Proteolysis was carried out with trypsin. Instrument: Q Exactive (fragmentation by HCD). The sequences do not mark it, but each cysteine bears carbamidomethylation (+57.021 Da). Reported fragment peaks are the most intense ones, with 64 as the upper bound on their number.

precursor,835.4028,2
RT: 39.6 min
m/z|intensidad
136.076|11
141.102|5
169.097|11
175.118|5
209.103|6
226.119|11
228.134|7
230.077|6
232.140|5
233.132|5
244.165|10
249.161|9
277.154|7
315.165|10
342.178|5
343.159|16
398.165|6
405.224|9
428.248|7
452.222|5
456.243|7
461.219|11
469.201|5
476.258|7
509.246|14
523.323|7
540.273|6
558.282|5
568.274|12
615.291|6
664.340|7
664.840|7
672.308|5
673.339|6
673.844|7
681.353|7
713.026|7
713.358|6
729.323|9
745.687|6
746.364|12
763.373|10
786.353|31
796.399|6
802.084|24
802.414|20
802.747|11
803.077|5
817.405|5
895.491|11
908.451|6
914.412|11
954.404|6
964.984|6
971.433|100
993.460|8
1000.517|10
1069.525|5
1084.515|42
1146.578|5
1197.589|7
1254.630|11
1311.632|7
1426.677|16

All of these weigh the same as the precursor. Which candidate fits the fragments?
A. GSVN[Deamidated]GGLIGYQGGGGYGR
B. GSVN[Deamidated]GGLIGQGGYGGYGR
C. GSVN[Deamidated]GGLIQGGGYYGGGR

Best fit: B
Matching b and y ions: 12 for A, 15 for B and 13 for C.

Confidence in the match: very high
Explained peaks: immonium Y at 136.08 | y1 at 175.12 | b3-H2O at 226.12 | int GGL at 228.13 | int N[Deamidated]GG at 230.08 | y2 at 232.14 | int N[Deamidated]GGL at 343.16 | b5-H2O at 398.17 | y4 at 452.22 | y5 at 509.25 | b7-H2O at 568.27 | y6 at 672.31 | b8-H2O at 681.35 | y7 at 729.32 | y16^2 at 763.37 | y8 at 786.35 | y9 at 914.41 | y10-NH3 at 954.40 | y10 at 971.43 | y11 at 1084.52 | y12 at 1197.59 | y13 at 1254.63 | y14 at 1311.63 | y15 at 1426.68